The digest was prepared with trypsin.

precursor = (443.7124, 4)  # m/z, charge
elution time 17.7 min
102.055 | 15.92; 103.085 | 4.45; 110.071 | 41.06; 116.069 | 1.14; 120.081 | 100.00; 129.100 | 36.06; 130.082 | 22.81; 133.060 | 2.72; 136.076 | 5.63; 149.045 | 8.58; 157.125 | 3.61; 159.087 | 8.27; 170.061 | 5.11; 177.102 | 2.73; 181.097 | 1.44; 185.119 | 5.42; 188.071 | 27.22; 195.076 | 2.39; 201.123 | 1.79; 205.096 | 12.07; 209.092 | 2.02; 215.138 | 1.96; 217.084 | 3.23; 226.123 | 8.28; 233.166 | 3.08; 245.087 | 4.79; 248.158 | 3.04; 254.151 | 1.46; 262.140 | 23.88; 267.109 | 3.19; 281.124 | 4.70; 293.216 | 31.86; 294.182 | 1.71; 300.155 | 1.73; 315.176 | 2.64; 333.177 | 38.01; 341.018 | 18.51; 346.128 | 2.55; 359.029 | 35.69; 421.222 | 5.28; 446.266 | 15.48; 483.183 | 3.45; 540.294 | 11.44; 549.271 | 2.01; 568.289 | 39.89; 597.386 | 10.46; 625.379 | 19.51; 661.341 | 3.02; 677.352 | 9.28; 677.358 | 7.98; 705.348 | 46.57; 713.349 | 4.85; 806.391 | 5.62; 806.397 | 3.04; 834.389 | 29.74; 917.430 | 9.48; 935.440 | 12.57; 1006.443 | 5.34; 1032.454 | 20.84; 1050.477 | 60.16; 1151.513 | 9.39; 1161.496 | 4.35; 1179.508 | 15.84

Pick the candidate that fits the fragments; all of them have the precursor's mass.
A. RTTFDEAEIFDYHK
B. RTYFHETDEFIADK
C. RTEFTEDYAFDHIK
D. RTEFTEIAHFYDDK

The answer is RTYFHETDEFIADK, option B. Matching b and y ions: 0 for A, 9 for B, 0 for C and 1 for D.

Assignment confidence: 0.99
Peak labels:
120.081: imm(F)
705.348: b5
110.071: imm(H)
568.289: b4
333.177: y3
834.389: b6
262.140: y2
1032.454: b8-18
102.055: imm(E)
1179.508: b9
446.266: y4
935.440: b7
540.294: a4
917.430: b7-18
1151.513: a9
677.352: a5
136.076: imm(Y)
421.222: b3
1161.496: b9-18
483.183: HETD internal
217.084: TD internal
267.109: HE internal
806.397: a6
346.128: ETD internal
300.155: IAD internal